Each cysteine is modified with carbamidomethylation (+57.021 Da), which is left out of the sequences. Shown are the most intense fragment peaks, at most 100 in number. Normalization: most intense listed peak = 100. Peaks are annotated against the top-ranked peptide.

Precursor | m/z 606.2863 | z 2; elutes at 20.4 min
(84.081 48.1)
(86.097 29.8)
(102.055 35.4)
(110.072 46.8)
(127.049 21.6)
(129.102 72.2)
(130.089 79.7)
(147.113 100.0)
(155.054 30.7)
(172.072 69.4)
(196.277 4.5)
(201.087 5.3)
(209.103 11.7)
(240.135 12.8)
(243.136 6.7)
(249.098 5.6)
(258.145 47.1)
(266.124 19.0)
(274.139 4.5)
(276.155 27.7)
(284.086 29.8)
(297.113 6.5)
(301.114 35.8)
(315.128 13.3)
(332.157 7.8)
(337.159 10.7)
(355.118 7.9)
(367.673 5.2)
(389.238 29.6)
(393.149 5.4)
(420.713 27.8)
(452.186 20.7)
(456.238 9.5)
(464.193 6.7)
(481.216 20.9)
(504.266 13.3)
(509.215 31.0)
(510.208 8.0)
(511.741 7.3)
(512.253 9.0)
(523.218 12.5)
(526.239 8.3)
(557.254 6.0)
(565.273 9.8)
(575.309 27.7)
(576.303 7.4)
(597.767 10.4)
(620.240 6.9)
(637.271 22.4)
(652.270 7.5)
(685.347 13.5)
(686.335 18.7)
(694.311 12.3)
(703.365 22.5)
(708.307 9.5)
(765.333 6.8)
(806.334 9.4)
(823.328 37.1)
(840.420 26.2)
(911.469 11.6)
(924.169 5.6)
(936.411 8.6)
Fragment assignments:
* 147.113 = y1 +K
* 276.155 = y2 +E
* 389.238 = y3 +L
* 504.266 = y4 +D
* 575.309 = y5 +A
* 703.365 = y6 +Q
* 840.420 = y7 +H
* 420.713 = y7 2+
* 911.469 = y8 +A
* 456.238 = y8 2+
* 172.072 = b2 +GN
* 301.114 = b3 +E
* 509.215 = b5 +AH
* 637.271 = b6 +Q
* 708.307 = b7 +A
* 823.328 = b8 +D
* 936.411 = b9 +L
* 129.102 = y1-H2O
* 258.145 = y2-H2O
* 685.347 = y6-H2O
* 686.335 = y6-NH3
* 511.741 = y9-H2O 2+
* 284.086 = b3-NH3
* 355.118 = b4-NH3
* 620.240 = b6-NH3
* 481.216 = a5
* 597.767 = precursor-NH3 2+
* 201.087 = internal EA
* 209.103 = internal AH
* 243.136 = internal LE
* 266.124 = internal HQ
* 315.128 = internal NEA
* 337.159 = internal AHQ
* 452.186 = internal NEAH
* 84.081 = immonium K-NH3
* 86.097 = immonium L/I
* 102.055 = immonium E
* 110.072 = immonium H
Matches:
1) GNEAHQADLEK	almost certain
Mods: none
Bonds covered: 9 of 10
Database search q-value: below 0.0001
Source protein: Xaa-Pro dipeptidyl-peptidase (pepX, Q04L26)
Protein positions: 418-428
Observed mass: 1210.558 Da
Residues the ladder does not order: G1-N2

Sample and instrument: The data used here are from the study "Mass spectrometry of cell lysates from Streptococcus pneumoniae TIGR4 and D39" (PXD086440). The study's record names Streptococcus pneumoniae TIGR4 and Streptococcus pneumoniae D39. Proteins were proteolysed with trypsin. Measurements were performed with Q Exactive HF as the instrument.